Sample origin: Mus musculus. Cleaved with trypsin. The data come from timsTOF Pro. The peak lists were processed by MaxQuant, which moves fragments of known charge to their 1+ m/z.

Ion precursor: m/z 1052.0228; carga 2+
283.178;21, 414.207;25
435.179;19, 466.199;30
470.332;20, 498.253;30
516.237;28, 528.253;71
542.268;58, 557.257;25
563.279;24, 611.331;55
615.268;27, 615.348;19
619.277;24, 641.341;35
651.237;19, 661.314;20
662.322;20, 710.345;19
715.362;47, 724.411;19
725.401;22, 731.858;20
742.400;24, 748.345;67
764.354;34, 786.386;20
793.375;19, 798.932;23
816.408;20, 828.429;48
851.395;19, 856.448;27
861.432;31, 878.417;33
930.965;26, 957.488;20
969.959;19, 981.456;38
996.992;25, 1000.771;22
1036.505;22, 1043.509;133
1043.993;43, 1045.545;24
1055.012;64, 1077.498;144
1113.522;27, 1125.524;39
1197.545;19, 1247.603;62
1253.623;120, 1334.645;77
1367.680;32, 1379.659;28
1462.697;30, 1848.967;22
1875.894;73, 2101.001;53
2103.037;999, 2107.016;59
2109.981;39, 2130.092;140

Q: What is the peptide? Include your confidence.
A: LNWNLQSGISELSYWHR
Conf.: 99%

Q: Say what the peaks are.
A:
ion	m/z
y8	1077.498
precursor-NH3^2	1043.509
y11	1334.645
y15	1875.894
b4	528.253
y5	748.345
y10	1247.603
int WNLQ	542.268
b5	641.341
y6	861.432
y3	498.253
y12	1462.697
b3	414.207
y4	661.314
y12^2	731.858

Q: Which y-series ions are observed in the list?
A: y3, y4, y5, y6, y8, y10, y11, y12 and y15.